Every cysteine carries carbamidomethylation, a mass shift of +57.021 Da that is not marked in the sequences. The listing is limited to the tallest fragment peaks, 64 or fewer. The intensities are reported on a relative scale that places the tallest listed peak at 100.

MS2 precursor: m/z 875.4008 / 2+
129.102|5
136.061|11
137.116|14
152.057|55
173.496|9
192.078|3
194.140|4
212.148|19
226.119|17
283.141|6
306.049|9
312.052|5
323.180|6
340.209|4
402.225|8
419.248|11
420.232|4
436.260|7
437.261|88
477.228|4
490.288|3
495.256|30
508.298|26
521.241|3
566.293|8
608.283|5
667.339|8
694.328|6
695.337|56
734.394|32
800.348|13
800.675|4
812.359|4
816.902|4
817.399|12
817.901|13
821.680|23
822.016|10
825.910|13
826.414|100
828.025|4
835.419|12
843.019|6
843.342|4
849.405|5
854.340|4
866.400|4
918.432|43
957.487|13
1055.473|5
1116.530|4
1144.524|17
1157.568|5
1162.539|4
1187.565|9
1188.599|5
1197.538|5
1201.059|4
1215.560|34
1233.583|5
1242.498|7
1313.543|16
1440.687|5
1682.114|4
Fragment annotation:
212.15,y2 +GK(+8)
340.21,y3 +Q
437.26,y4 +P
508.30,y5 +A
734.39,y7 +PE
1055.47,y10 +PGS(ph)
495.26,b4
566.29,b5 +A
695.34,b6 +E
849.41,b8 +PG
1242.50,b11 +S(ph)PE
1313.54,b12 +A
137.12,y1-H2O
194.14,y2-H2O
323.18,y3-NH3
419.25,y4-H2O
420.23,y4-NH3
957.49,y10-H3PO4
1157.57,y12-H3PO4
918.43,b9-H3PO4
1144.52,b11-H3PO4
1215.56,b12-H3PO4
608.28,b12-H3PO4²⁺
1440.69,b14-H3PO4
667.34,a6
826.41,p-H3PO4²⁺
866.40,p-H2O²⁺
226.12,int. PQ
283.14,int. PQG
Suggested sequence: R(+10)VNDAEPGS(ph)PEAPQGK(+8)
Match probability: 99%
PTMs: a heavy SILAC label on R1, phosphorylation on S9 and a heavy SILAC label on K16
Molecular formula: C56[13C]12H111N16[15N]6O29P
Monoisotopic mass: 1748.7850 Da
Share of listed intensity explained: 66%
Cleavages seen: 9 of 15
Protein: ATP-dependent RNA helicase DDX51 (DDX51, Q8N8A6)
Precursor neutral mass: 1748.787 Da

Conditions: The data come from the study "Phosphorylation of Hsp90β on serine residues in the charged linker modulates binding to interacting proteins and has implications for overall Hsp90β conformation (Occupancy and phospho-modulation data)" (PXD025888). Organism(s): Homo sapiens. Mass spectrometer: Orbitrap Fusion.